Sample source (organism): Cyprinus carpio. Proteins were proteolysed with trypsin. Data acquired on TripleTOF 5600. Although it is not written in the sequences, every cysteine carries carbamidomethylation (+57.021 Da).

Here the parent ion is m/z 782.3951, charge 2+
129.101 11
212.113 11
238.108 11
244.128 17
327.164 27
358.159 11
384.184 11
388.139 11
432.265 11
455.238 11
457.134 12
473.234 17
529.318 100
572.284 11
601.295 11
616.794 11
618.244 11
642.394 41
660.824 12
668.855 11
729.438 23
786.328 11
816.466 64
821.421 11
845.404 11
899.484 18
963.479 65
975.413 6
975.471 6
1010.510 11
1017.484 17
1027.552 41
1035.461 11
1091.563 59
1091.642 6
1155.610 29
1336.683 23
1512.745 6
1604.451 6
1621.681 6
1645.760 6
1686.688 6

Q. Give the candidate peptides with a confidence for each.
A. TAATQQM[Oxidation]SSLPSGLR (secure, 99%)

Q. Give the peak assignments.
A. y4 432.265 | y5 529.318 | y6 642.394 | y7 729.438 | y8 816.466 | y9 963.479 | y10 1091.563 | y12^2+ 660.824 | b3 244.128 | b5 473.234 | b6 601.295 | b10 1035.461 | y10-CH4SO 1027.552 | y11-CH4SO 1155.610 | b4-H2O 327.164 | b10-H2O 1017.484

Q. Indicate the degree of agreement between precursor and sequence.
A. The error is +2.2 ppm, given a calculated m/z of 782.3934.